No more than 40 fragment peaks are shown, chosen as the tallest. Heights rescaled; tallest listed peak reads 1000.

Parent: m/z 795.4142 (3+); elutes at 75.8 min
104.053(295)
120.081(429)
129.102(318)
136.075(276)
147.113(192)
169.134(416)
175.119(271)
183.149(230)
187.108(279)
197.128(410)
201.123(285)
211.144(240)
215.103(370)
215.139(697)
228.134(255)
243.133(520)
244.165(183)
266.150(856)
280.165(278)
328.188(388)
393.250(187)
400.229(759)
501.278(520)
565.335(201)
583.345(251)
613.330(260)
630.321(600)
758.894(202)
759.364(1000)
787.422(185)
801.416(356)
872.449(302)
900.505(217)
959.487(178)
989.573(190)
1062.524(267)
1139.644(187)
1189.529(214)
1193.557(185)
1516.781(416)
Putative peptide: EILNLLGLDLTDDSLEETPQR (confidence 99%)
Molecular formula: C102H170N26O39
Mass error: +3.7 ppm
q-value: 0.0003
Protein: GTP cyclohydrolase 1 (folE, Q9KLX5)
Protein positions: 44-64
Order not fixed by the main ion series: E1-I2, L3-L5, L6-T11, P19-Q20
Fragment assignments: 175.119 = y1 | 201.123 = int(SL) | 215.139 = a2 | 228.134 = int(LN) | 243.133 = b2 | 400.229 = y3 | 501.278 = y4 | 565.335 = b5-H2O | 583.345 = b5 | 630.321 = y5 | 759.364 = y6 | 872.449 = y7 | 959.487 = y8 | 1189.529 = y10

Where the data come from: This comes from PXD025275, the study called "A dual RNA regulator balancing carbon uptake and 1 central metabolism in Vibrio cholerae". The origin of the sample is Vibrio cholerae O1 biovar El Tor str. N16961. The sample: material: cell lysate immunoprecipitate; genotype: wild type with empty vector control; treatment: anti-FLAG pull-down; medium: LB; time: mid-log phase. Peptides were generated by digestion with trypsin. Measured on Q Exactive Plus (HCD).